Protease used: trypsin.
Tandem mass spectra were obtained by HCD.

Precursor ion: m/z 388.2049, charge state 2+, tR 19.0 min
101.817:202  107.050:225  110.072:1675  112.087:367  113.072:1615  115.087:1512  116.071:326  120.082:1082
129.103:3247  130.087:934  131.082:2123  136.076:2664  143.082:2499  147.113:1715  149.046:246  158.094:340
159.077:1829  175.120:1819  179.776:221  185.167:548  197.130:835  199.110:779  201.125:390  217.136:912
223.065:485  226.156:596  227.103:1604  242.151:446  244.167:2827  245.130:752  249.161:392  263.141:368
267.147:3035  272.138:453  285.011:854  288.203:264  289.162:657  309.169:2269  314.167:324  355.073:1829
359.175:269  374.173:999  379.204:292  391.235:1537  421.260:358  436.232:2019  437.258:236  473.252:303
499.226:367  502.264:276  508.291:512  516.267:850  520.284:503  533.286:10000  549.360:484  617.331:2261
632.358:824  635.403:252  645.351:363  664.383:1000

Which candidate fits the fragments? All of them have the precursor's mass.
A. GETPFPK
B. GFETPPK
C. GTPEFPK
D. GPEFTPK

The peptide is GTPEFPK (C). The b and y ions that match come to 3 for A, 2 for B, 6 for C and 2 for D.

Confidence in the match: 99%
Labelled peaks: immonium F = 120.082; y(1)-H2O = 129.103; y(1)-NH3 = 130.087; a(2) = 131.082; y(1) = 147.113; b(2) = 159.077; y(2)-H2O = 226.156; y(2) = 244.167; y(5)²⁺ = 309.169; int(PEF) = 374.173; y(3) = 391.235; y(4)-H2O = 502.264; y(5) = 617.331
Probably co-isolated: AAVPFNR (2+), giving b(2) = 143.082; y(1) = 175.120; b(3) = 242.151; y(2) = 289.162; y(3) = 436.232; y(4) = 533.286; y(5) = 632.358